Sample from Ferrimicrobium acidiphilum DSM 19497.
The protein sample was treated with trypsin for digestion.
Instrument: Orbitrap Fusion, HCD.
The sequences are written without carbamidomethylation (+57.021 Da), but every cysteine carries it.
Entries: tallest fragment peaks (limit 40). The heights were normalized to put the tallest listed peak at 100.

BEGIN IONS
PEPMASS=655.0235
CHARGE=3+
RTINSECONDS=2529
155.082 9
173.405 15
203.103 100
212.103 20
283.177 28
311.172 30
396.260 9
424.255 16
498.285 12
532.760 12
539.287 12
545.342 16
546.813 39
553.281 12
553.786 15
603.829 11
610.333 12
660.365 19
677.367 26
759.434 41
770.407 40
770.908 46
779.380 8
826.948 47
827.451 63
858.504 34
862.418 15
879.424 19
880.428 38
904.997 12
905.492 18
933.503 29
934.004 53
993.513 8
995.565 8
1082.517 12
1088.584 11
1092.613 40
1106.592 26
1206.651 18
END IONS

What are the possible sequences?
PGGVLWFNPHVVDLTGVR (prob. 0.99)

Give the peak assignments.
827.45 = y14²⁺ M+1 | 934.00 = y17²⁺ M+1 | 826.95 = y14²⁺ | 770.91 = y13²⁺ M+1 | 759.43 = y7 | 1092.61 = y10 | 770.41 = y13²⁺ | 546.81 = y10²⁺ | 858.50 = y8 | 311.17 = b4 | 933.50 = y17²⁺ | 283.18 = a4 | 677.37 = y12²⁺ | 212.10 = b3 | 660.37 = y6 | 905.49 = y16²⁺ M+1 | 1206.65 = y11 | 424.26 = b5 | 545.34 = y5 | 553.79 = b10²⁺ M+1 | 905.00 = y16²⁺ | 498.29 = y9²⁺ | 610.33 = b6 | 553.28 = b10²⁺ | 603.83 = y11²⁺ | 396.26 = a5 | 155.08 = b2 | 995.57 = y9

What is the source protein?
Serine/threonine phosphatase stp (stp2, A0A0D8FTE3), residues 329 to 346.

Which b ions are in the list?
b2, b3, b4, b5, b6 and b10.